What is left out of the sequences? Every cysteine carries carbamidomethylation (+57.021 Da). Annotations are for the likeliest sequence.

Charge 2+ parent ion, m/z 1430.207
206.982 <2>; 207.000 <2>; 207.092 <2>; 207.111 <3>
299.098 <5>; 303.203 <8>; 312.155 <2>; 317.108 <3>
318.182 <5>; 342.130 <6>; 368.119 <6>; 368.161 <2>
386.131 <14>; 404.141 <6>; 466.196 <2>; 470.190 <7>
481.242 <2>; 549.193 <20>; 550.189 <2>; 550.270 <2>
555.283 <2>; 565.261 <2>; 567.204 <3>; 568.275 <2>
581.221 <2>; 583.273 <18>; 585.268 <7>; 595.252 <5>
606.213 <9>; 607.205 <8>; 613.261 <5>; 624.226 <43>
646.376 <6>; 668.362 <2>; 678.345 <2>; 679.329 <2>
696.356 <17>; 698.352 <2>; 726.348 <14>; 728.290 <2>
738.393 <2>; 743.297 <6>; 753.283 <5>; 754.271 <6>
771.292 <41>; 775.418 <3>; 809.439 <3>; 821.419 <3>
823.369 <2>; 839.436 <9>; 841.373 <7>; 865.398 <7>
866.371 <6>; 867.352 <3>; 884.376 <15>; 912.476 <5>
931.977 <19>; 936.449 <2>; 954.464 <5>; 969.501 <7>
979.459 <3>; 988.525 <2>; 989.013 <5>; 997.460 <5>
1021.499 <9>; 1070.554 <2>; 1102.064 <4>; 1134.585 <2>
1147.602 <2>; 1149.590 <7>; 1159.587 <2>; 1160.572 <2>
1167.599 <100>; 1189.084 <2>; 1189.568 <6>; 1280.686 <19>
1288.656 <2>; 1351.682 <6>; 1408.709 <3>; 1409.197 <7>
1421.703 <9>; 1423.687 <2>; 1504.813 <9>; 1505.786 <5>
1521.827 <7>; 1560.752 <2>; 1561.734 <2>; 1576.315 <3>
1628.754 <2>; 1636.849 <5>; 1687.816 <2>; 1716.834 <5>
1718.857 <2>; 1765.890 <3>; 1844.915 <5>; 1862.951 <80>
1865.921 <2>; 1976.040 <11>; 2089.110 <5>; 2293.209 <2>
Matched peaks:
m/z 299.098: b3-18
m/z 303.203: y3
m/z 317.108: b3
m/z 318.182: GFL internal
m/z 342.130: PED internal
m/z 368.161: YGF internal
m/z 386.131: b4-18
m/z 404.141: b4
m/z 470.190: PEDQ internal
m/z 481.242: YGFL internal
m/z 549.193: b5-18
m/z 567.204: b5
m/z 583.273: PEDQI internal
m/z 606.213: b6-18
m/z 624.226: b6
m/z 646.376: y6
m/z 696.356: PEDQII internal
m/z 743.297: a7
m/z 753.283: b7-18
m/z 771.292: b7
m/z 775.418: y7
m/z 866.371: b8-18
m/z 884.376: b8
m/z 912.476: y8
m/z 931.977: y17^2+
m/z 969.501: y9
m/z 979.459: b9-18
m/z 988.525: y18^2+
m/z 997.460: b9
m/z 1070.554: y10
m/z 1149.590: y11-18
m/z 1167.599: y11
m/z 1280.686: y12
m/z 1421.703: precursor-17^2+
m/z 1504.813: y14-17
m/z 1521.827: y14
m/z 1636.849: y15
m/z 1765.890: y16
m/z 1862.951: y17
m/z 1976.040: y18
m/z 2089.110: y19
m/z 2293.209: y21
Potential peptides: {"(+43.01)-DTGSYGFLLPEDQIIPTGHETLEGVK": "good"}
Modified residues: carbamylation on the N-terminus
Chemical formula: C127H195N31O44
Theoretical neutral mass: 2858.3974 Da
Bonds covered: 18 of 25
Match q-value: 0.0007
Protein: Peptidase M14 domain-containing protein (NEMVEDRAFT_v1g131865, A7SU58)
Protein's organism: Nematostella vectensis
Measured neutral mass: 2858.399 Da
Residues the ladder does not order: D1-G3, Q13-I14, T21-E23, G24-K26

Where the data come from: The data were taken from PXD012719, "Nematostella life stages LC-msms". The biological material was derived from Nematostella vectensis. The protease used was trypsin. Which instrument and fragmentation? Q Exactive and HCD.